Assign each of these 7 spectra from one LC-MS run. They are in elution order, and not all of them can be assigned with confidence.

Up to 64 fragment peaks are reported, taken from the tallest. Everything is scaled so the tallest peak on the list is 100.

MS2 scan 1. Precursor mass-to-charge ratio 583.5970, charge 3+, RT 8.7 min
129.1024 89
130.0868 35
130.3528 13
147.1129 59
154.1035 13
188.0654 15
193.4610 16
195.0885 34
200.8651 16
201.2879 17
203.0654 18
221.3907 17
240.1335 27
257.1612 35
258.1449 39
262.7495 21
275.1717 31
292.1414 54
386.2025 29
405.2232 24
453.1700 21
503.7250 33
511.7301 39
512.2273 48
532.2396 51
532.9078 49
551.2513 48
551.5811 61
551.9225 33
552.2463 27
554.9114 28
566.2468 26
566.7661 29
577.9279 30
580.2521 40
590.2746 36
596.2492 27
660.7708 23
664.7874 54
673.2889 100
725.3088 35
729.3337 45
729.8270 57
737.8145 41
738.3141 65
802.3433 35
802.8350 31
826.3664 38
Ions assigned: 673.2889 is b12^2; 129.1024 is y1-18; 738.3141 is b13^2 iso1; 147.1129 is y1; 664.7874 is b12-17^2; 292.1414 is b3; 532.2396 is y13^3; 512.2273 is b9^2 iso1; 729.3337 is y12^2; 737.8145 is b13^2; 580.2521 is b10^2; 258.1449 is y2-17; 511.7301 is b9^2; 826.3664 is y14^2; 590.2746 is y5; 130.0868 is y1-17; 257.1612 is y2-18; 275.1717 is y2; 577.9279 is p-17^3; 386.2025 is y3-18; 405.2232 is b4; 453.1700 is internal HADE
Possible identities:
  PGHLARDC(+57.02)DHADEQK (99%)

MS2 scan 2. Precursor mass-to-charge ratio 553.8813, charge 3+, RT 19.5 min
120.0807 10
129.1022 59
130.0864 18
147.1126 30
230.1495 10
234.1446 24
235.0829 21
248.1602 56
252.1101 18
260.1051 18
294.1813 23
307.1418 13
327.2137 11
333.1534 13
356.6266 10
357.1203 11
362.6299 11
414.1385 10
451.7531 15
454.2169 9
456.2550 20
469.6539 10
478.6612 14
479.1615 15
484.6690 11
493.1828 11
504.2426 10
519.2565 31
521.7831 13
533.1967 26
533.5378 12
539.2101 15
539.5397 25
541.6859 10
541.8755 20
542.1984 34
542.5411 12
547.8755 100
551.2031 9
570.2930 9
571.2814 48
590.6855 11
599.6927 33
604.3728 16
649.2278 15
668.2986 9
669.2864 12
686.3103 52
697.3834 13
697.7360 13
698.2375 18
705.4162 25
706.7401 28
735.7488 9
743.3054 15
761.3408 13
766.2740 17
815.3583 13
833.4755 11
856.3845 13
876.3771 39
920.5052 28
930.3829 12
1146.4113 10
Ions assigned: 547.8755 is p-18^3; 129.1022 is y1-18; 248.1602 is y2; 686.3103 is b6; 571.2814 is b5; 599.6927 is b10^2; 147.1126 is y1; 706.7401 is b12^2; 456.2550 is b4; 698.2375 is b12-18^2 iso1; 130.0864 is y1-17; 649.2278 is b11^2; 479.1615 is y8-18^2 iso1; 478.6612 is y8-18^2; 697.7360 is b12-18^2; 815.3583 is b7; 669.2864 is b6-17; 930.3829 is b8; 327.2137 is b3; 590.6855 is b10-18^2; 357.1203 is y6-17^2; 230.1495 is y2-18; 120.0807 is b2-17^2; 414.1385 is y7-18^2; 356.6266 is y6-18^2; 668.2986 is b6-18
Possible identities:
  RVAEDDEDDDVDTK, carrying a calcium ion in place of two protons (+37.947 Da) at an undetermined site (90%)

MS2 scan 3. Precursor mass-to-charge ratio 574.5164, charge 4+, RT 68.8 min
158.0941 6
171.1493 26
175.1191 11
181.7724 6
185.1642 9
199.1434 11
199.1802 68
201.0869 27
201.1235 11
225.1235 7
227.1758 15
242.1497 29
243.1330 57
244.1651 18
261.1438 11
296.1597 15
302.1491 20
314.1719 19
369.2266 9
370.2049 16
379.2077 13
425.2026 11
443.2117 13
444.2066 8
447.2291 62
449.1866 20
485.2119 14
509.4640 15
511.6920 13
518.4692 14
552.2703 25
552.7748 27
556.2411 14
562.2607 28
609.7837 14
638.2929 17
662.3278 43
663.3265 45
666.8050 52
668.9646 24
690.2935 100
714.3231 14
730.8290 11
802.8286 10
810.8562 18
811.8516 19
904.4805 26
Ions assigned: 690.2935 is y19^3; 199.1802 is a2; 447.2291 is y5; 666.8050 is y13^2; 562.2607 is y6; 552.7748 is y10^2 iso1; 552.2703 is y10^2; 449.1866 is internal P(+15.99)GFM; 810.8562 is y15^2; 638.2929 is y12^2; 227.1758 is b2; 609.7837 is y11^2; 175.1191 is y1; 730.8290 is y14^2; 158.0941 is y1-17
Possible identities:
  IIP(+15.99)GFMC(+57.02)QGGDFTRHN(+0.98)GTGGR (80%)
  IIPGFM(+15.99)C(+57.02)QGGDFTRHN(+0.98)GTGGR (20%)
Too few site-determining ions to place the modification firmly.

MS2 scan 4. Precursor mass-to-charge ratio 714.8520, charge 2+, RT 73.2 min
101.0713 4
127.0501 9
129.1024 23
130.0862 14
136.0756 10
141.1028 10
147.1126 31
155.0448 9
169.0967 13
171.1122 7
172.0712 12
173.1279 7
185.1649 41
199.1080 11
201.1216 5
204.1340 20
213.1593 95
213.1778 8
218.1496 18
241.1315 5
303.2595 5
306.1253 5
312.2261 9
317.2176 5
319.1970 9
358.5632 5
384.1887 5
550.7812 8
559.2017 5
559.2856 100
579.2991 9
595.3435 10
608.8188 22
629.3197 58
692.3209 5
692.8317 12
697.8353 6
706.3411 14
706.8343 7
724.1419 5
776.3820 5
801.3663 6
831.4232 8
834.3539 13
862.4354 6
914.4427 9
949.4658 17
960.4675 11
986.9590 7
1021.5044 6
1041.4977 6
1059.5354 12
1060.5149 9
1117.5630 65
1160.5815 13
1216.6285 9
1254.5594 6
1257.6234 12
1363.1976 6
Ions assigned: 629.3197 is y11^2; 147.1126 is y1; 129.1024 is y1-18; 218.1496 is y2; 706.3411 is p-17^2; 130.0862 is y1-17; 834.3539 is b8; 1160.5815 is y10; 1059.5354 is y9; 172.0712 is b2; 1257.6234 is y11; 960.4675 is y8; 595.3435 is y5; 136.0756 is Y immonium; 319.1970 is y3; 155.0448 is b2-17; 831.4232 is y7; 241.1315 is a3; 201.1216 is y2-17
Possible identities:
  GNPTVEVDLYTAK with a sodium ion in place of a proton (+21.982 Da) (unlocalised) (90%)

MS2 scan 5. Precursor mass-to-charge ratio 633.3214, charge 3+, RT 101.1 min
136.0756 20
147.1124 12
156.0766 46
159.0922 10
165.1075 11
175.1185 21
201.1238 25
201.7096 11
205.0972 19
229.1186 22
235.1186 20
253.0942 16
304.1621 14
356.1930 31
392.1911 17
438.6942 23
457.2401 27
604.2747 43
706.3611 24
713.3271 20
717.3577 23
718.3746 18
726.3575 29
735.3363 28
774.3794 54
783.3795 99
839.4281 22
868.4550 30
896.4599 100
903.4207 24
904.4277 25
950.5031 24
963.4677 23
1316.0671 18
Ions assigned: 896.4599 is b8; 783.3795 is b7; 774.3794 is y7; 156.0766 is y1; 604.2747 is y5; 356.1930 is y3; 726.3575 is b6; 457.2401 is y4; 904.4277 is y8 iso1; 201.1238 is internal TV; 903.4207 is y8; 717.3577 is y6; 839.4281 is y8-64; 229.1186 is internal VE; 205.0972 is internal FG; 392.1911 is b7^2; 253.0942 is internal HD
Possible identities:
  VIHDNFGIVEGLM(+15.99)TTVH (99%)

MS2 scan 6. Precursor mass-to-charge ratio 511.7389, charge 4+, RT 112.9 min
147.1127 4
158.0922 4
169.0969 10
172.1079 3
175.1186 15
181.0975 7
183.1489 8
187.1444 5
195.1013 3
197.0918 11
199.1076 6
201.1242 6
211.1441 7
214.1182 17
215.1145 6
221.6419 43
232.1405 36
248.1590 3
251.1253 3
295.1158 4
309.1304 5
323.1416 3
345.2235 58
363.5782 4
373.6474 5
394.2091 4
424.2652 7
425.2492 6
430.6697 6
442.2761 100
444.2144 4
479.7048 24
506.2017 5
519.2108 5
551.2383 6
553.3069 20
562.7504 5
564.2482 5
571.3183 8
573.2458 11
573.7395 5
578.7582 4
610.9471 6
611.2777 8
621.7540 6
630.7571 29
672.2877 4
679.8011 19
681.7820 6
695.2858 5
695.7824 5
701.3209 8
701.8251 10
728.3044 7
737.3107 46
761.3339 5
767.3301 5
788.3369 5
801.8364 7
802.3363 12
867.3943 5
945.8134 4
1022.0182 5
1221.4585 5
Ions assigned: 442.2761 is y4; 345.2235 is y3; 221.6419 is y4^2; 232.1405 is y2; 553.3069 is y5-18; 214.1182 is b2; 175.1186 is y1; 197.0918 is b2-17; 571.3183 is y5; 183.1489 is internal PL-28; 181.0975 is internal PT-18; 424.2652 is y4-18; 211.1441 is internal PL; 425.2492 is y4-17; 201.1242 is internal TV; 215.1145 is y2-17; 199.1076 is internal PT; 867.3943 is y15^2; 562.7504 is y10^2; 506.2017 is y9^2; 767.3301 is y13^2; 158.0922 is y1-17; 394.2091 is b4-18
Possible identities:
  VNPTVFFDITADDEPLGR, carrying a calcium ion in place of two protons (+37.947 Da) at an undetermined site (90%)

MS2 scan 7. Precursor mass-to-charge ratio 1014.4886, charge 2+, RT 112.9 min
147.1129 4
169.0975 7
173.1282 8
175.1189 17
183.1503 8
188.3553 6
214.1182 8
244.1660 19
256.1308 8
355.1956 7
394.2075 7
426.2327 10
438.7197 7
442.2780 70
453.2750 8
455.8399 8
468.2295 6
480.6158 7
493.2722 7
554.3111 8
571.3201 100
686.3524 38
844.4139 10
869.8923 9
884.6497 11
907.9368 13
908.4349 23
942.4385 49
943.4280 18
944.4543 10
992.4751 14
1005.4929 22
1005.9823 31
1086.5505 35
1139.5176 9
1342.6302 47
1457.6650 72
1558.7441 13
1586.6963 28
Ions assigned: 571.3201 is y5; 1457.6650 is b13; 442.2780 is y4; 942.4385 is b8; 1342.6302 is b12; 686.3524 is y6; 1086.5505 is y10; 1005.9823 is p-17^2; 1586.6963 is b14; 908.4349 is y16^2 iso1; 1005.4929 is p-18^2; 175.1189 is y1; 907.9368 is y16^2; 1139.5176 is b10-17; 214.1182 is b2; 493.2722 is b5-18; 394.2075 is b4-18
Possible identities:
  VNPTVFFDITADDEPLGR, carrying a sodium ion in place of a proton (+21.982 Da) at an undetermined site (40%)

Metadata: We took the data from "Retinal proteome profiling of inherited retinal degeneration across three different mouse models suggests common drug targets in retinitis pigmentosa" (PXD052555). Species of origin: Mus musculus. Retinal proteomes of inherited retinal degeneration mouse models were compared with age- and sex-matched wild-type mice to find shared disease pathways and possible drug targets in retinitis pigmentosa. This set holds the rd10 cohort reared in darkness to postnatal day 28, then moved to cyclic light and sampled at postnatal day 38, with 6 rd10 and 6 wild-type retinas analysed by data-dependent acquisition. Recorded for this sample: material: retina; genotype: Pde6b rd10 homozygous; health: retinitis pigmentosa model; time: postnatal day 38; setting: dark rearing to postnatal day 28, then cyclic light rearing for 9 days; sex: male. Protein cleavage by trypsin. Peptides were fragmented with HCD and the spectra were recorded on Q Exactive.